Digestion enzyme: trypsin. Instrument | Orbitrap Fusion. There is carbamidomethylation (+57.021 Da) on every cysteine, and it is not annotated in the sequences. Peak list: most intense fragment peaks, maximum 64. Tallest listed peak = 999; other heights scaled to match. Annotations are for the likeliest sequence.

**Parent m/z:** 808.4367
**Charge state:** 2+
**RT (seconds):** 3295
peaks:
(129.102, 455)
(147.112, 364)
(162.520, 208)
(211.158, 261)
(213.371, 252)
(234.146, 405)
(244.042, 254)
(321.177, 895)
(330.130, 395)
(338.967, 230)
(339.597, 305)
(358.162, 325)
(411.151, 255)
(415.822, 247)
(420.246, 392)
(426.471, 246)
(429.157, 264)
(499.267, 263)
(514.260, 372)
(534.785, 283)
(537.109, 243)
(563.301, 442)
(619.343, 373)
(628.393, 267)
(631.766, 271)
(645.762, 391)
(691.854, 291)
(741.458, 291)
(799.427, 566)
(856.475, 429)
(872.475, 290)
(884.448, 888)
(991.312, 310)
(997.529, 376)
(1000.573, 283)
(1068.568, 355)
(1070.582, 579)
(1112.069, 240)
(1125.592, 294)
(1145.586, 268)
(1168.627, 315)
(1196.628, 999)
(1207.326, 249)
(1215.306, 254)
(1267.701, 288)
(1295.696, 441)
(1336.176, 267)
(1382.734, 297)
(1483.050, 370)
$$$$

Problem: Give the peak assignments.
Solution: 129.102 -> y1-H2O, 147.112 -> y1, 234.146 -> y2, 321.177 -> y3, 420.246 -> y4, 499.267 -> b9++, 514.260 -> b4, 534.785 -> b10++, 563.301 -> b11++, 619.343 -> y7, 799.427 -> precursor-H2O++, 884.448 -> b8, 997.529 -> b9, 1068.568 -> b10, 1125.592 -> b11, 1168.627 -> a12, 1196.628 -> b12, 1267.701 -> a13, 1295.696 -> b13, 1382.734 -> b14

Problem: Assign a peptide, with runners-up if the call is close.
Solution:
  LREDAEAVLAGAVSSK (0.99)

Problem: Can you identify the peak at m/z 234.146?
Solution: It is y2 at m/z 234.146: the last 2 residues (SK), charge 1+.

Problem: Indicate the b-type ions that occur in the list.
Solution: b4, b8, b9, b10, b11, b12, b13 and b14.

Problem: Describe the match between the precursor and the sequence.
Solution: From the calculated m/z, 808.4361, an error of +0.7 ppm follows.